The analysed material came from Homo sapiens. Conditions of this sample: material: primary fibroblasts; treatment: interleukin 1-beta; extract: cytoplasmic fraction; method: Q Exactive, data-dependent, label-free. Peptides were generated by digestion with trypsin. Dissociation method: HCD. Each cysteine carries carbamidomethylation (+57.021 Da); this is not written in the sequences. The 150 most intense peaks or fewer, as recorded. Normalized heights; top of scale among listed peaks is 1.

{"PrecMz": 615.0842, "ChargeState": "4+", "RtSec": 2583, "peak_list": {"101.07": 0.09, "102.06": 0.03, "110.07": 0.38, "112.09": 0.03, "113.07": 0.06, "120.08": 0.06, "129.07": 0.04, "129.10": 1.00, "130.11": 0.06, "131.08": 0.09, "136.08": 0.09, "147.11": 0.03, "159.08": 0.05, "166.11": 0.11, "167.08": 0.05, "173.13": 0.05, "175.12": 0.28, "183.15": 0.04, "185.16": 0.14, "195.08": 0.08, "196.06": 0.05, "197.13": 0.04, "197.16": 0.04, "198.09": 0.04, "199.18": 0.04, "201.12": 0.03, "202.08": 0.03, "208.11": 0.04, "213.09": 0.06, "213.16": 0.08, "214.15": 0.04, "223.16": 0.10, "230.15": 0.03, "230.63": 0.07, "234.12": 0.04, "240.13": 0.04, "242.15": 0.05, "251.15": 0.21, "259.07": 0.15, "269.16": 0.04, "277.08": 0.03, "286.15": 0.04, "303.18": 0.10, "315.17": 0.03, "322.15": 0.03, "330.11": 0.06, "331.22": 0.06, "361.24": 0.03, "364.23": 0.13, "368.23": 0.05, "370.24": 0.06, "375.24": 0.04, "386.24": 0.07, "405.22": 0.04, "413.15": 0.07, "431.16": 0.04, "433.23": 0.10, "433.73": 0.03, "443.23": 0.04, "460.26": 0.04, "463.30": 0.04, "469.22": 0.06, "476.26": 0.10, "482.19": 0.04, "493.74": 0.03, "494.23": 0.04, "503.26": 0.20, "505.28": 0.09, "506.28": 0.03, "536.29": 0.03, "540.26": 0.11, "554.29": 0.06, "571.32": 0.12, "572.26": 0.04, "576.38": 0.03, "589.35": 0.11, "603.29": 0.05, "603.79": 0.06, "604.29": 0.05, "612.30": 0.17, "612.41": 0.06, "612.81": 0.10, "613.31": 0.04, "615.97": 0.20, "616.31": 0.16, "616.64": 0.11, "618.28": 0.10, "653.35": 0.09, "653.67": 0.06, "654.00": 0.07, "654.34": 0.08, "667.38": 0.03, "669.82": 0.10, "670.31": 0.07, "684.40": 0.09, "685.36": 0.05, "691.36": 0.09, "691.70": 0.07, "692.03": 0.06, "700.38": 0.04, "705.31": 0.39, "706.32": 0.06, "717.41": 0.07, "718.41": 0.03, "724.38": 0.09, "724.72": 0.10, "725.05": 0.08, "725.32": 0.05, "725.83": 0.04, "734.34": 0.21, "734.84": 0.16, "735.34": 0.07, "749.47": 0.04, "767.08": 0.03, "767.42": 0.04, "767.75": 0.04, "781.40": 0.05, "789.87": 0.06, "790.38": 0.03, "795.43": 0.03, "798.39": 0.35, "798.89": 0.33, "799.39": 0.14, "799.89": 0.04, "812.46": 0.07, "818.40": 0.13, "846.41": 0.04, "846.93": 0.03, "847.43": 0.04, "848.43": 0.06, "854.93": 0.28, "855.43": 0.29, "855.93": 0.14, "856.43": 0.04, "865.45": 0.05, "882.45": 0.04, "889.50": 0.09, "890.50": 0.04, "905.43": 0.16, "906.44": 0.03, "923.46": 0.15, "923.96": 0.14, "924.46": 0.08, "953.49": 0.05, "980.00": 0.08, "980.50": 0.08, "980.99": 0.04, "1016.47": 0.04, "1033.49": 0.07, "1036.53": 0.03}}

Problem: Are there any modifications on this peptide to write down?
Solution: No modifications to list.

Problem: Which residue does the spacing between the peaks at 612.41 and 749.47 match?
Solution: The spacing of 137.06 matches histidine (H), whose residue mass is 137.06.

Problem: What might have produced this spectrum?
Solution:
  GTKVILHLKEDQTEYLEERR	0.99

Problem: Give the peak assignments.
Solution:
175.12,y1
331.22,y2
166.11,y2^2
460.26,y3
230.63,y3^2
865.45,y6
433.23,y6^2
612.30,y9^2
669.82,y10^2
734.34,y11^2
798.39,y12^2
854.93,y13^2
923.46,y14^2
980.00,y15^2
653.67,y15^3
1036.53,y16^2
691.36,y16^3
724.38,y17^3
767.08,y18^3
159.08,b2
386.24,b4
612.41,b6
749.47,b7
375.24,b7^2
443.23,y3-NH3
286.15,y4-H2O^2
685.36,y5-NH3
848.43,y6-NH3
603.29,y9-H2O^2
603.79,y9-NH3^2
789.87,y12-NH3^2
846.41,y13-NH3^2
269.16,b3-H2O
368.23,b4-H2O
131.08,a2
364.23,internal ILH
463.30,internal VILH
101.07,imm Q
102.06,imm E
110.07,imm H
112.09,imm R-NH3
136.08,imm Y
433.73,y6^2+i
612.81,y9^2+i
613.31,y9^2+2i
654.00,y15^3+i
670.31,y10^2+i
691.70,y16^3+i
692.03,y16^3+2i
724.72,y17^3+i
725.05,y17^3+2i
734.84,y11^2+i
735.34,y11^2+2i
767.42,y18^3+i
767.75,y18^3+2i
790.38,y12-NH3^2+i
798.89,y12^2+i
799.39,y12^2+2i
799.89,y12^2+3i
855.43,y13^2+i
855.93,y13^2+2i
856.43,y13^2+3i
923.96,y14^2+i
924.46,y14^2+2i
980.50,y15^2+i
980.99,y15^2+2i

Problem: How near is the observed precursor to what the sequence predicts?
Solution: The calculated m/z comes out at 615.0829, for an error of +2.2 ppm.

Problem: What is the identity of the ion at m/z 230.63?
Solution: At m/z 230.63 the ion is y3^2, which denotes the last 3 residues (ERR), charge 2+.